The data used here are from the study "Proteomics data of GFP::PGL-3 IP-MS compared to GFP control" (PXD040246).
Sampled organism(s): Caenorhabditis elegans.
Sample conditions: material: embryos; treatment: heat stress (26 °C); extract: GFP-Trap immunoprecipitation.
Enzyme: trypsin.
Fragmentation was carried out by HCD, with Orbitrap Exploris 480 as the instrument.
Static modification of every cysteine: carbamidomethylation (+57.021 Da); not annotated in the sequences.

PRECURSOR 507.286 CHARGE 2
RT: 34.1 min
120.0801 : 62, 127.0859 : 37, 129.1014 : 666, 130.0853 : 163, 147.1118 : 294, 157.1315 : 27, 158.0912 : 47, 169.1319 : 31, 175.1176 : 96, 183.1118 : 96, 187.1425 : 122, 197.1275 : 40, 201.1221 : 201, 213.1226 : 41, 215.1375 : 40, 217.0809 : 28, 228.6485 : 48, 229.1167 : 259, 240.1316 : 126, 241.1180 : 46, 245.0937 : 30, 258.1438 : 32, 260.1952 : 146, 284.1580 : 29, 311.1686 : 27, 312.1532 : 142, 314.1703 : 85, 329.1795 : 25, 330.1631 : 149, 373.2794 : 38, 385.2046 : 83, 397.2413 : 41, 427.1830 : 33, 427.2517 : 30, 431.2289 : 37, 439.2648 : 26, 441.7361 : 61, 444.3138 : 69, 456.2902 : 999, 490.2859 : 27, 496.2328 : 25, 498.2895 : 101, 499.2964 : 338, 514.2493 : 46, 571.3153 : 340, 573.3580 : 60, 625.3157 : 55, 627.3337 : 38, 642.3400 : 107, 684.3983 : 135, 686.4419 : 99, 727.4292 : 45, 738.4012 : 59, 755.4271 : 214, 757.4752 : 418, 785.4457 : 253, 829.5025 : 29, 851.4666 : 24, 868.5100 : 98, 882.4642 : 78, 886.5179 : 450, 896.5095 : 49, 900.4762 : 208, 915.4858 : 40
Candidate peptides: {"LDTLDPALR": 0.99}
Explained intensity: 39%; From protein: Tat-binding homolog 7 (lex-1, P54816); Protein's organism: Caenorhabditis elegans; Precursor neutral mass: 1012.557 Da; Order taken from the database: P6-L8
Marked peaks: y1-NH3 (158.0912), y1 (175.1176), a2 (201.1221), y4 2+ (228.6485), b2 (229.1167), b3-H2O (312.1532), b3 (330.1631), y4-NH3 (439.2648), y8-H2O 2+ (441.7361), y4 (456.2902), y5 (571.3153), y6 (684.3983), y7 (785.4457), y8-H2O (882.4642), y8 (900.4762)